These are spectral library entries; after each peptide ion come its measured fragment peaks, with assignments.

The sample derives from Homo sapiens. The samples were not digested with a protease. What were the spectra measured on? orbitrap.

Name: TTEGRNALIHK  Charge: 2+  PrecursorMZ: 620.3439
110.071/100% [Imm-H] 112.051/2% 129.102/25% [y_1-H2O] 130.086/13% [y_1-NH3] 136.076/3% 138.066/2% 141.102/2% 147.113/11% [y_1]
148.060/3% 156.077/18% 157.097/3% 166.061/3% 175.108/5% [a_2] 184.074/3% 185.092/4% [b_2-H2O] 197.128/2%
203.080/3% 203.103/5% [b_2] 227.034/2% 231.098/2% [internal TE] 234.124/2% 241.082/2% 248.151/2% 249.135/2%
251.151/6% [internal IH] 259.093/2% 266.162/20% [y_2-H2O] 284.172/26% [y_2] 351.680/3% 356.672/2% [b_7-H2O++] 397.256/2% [y_3] 545.269/4% [b_5]
597.382/3% 625.377/3% 659.311/4% [b_6] 702.351/7% [a_7] 713.321/4% [b_7-NH3] 729.365/2% 730.347/25% [b_7] 797.427/2%
799.406/2% 815.437/42% [a_8] 826.406/3% [b_8-NH3] 827.434/2% 842.448/3% 843.432/75% [b_8] 884.494/8% 891.518/2% [y_8-NH3]
908.539/2% [y_8] 909.490/2% 910.511/2% 912.483/4% 928.521/99% [a_9] 938.502/2% [b_9-H2O] 956.516/82% [b_9] 1020.558/3% [y_9-NH3]
1037.583/4% [y_9] 1049.579/2% 1065.579/10% [a_10] 1093.575/12% [b_10] 1111.588/15% 1179.649/4% 1221.671/8% 1239.682/27% [prec]
Confidence: secure, 99%

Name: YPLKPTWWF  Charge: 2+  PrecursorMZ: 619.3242
110.071/5% 120.081/36% [Imm-F] 129.102/25% 130.065/32% 132.081/7% 136.076/62% [Imm-Y] 144.081/5% 159.092/100% [Imm-W]
166.086/18% [y_1] 170.060/4% 181.097/4% 183.149/12% 184.073/14% 187.087/4% 199.108/5% 211.144/6%
233.128/12% [a_2] 261.124/10% [b_2] 270.161/5% 288.135/4% 335.139/31% 339.240/9% [internal PLK] 345.171/5% 352.165/4% [y_2]
367.176/12% [internal PTW-H2O] 373.166/4% 374.208/4% [b_3] 385.187/15% [internal PTW] 394.310/13% 396.317/38% 412.321/14% 414.328/52%
416.333/4% 430.331/12% 432.338/49% 434.344/6% 448.342/11% 450.348/49% 452.354/10% 470.240/4%
473.351/4% 480.297/5% 502.302/5% [b_4] 513.283/4% [internal KPTW] 543.272/5% 563.374/10% 565.375/49% 571.267/7% [internal PTWW]
581.387/4% 583.386/44% 601.397/38% 643.361/5% 671.366/4% 695.424/10% 699.360/4% 723.417/10% [internal PLKPTW]
789.619/19% 825.641/21% 836.484/6% 861.662/20% 864.439/5% [y_6] 881.504/10% 886.482/10% [b_7] 897.683/22%
Confidence: probable, 95%